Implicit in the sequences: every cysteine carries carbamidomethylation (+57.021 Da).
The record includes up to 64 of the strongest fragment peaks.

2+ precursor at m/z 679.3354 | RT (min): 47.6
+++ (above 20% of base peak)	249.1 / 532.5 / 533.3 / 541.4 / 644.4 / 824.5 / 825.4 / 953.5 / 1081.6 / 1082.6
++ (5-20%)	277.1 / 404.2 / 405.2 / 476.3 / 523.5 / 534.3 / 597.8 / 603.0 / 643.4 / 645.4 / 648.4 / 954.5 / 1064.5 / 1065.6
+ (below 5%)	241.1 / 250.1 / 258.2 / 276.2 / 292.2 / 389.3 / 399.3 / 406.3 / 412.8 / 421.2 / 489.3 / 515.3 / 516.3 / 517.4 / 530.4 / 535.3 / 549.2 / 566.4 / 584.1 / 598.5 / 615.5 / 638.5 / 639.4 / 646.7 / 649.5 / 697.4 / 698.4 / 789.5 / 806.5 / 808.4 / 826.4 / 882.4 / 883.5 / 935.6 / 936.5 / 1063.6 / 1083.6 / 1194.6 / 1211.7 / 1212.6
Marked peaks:
- 276.2: y(2)
- 389.3: y(3)
- 476.3: y(4)
- 533.3: y(5)
- 824.5: y(7)
- 412.8: y(7) 2+
- 953.5: y(8)
- 1081.6: y(9)
- 541.4: y(9) 2+
- 597.8: y(10) 2+
- 277.1: b(2)
- 405.2: b(3)
- 534.3: b(4)
- 697.4: b(5)
- 825.4: b(6)
- 882.4: b(7)
- 1211.7: b(10)
- 515.3: y(5)-H2O
- 643.4: y(6)-H2O
- 644.4: y(6)-NH3
- 935.6: y(8)-H2O
- 1063.6: y(9)-H2O
- 532.5: y(9)-H2O 2+
- 808.4: b(6)-NH3
- 249.1: a(2)
- 1064.5: b(9)-H2O or y(9)-NH3
- 406.3: b(3) iso1
- 535.3: b(4) iso1
- 645.4: y(6)-NH3 iso1
- 698.4: b(5) iso1
- 826.4: b(6) iso1
- 883.5: b(7) iso1
- 954.5: y(8) iso1
- 1212.6: b(10) iso1
Peptide call: YIQEYQGSLEK - near certain
Modifications: none
Theoretical neutral mass: 1356.6561 Da
Intensity explained: 82%
Bond coverage: 10 of 10
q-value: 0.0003
Species: Mesomycoplasma hyopneumoniae

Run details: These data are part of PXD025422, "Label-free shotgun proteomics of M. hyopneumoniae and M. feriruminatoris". Organisms in this study: Mesomycoplasma hyopneumoniae 232 and Mycoplasma feriruminatoris. The sample: strain: 232; material: cells; medium: Hayflick medium without glucose with 0.5% sodium pyruvate; time: 48 h growth. Cleaved with trypsin. How were the spectra acquired? On LTQ Orbitrap Velos, using CID. Fragment tolerance: 0.5 m/z.